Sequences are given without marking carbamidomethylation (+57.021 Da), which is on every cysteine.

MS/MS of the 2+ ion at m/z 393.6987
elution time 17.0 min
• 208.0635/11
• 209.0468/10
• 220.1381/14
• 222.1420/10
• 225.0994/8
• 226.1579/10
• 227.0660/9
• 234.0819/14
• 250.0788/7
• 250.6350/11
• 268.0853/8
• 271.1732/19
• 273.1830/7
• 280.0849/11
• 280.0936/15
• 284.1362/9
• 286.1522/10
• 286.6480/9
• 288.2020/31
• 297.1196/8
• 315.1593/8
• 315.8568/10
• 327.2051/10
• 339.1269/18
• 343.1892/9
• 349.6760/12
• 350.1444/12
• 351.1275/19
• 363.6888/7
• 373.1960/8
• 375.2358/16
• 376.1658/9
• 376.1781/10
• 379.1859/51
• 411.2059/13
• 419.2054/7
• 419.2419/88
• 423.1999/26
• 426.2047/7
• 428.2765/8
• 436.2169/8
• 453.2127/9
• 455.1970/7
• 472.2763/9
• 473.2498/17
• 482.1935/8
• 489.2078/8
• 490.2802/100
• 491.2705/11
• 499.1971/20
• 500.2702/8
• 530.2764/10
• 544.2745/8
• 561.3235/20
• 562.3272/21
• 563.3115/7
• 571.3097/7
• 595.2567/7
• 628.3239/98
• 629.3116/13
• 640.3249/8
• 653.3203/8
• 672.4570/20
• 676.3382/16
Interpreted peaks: 271.1732 [y2-17] | 288.2020 [y2] | 297.1196 [b4] | 350.1444 [b5-18] | 419.2419 [y3] | 473.2498 [y4-17] | 490.2802 [y4] | 499.1971 [b6] | 561.3235 [y5]
Peptide matches:
1) GE(-18.01)GAAMLR: 85%
2) something else: 15%
Mods: dehydration on E2
Calculated monoisotopic mass: 785.3854 Da
Precursor mass error: -3.3 ppm
Bonds covered: 4 of 7
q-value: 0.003
Measured neutral mass: 785.383 Da

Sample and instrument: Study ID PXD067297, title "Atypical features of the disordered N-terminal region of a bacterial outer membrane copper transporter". The analysed material came from Caulobacter vibrioides NA1000. Experimental condition: strain: NA1000; medium: PYE. Protein digestion was performed with trypsin. The measurements were made on timsTOF Pro.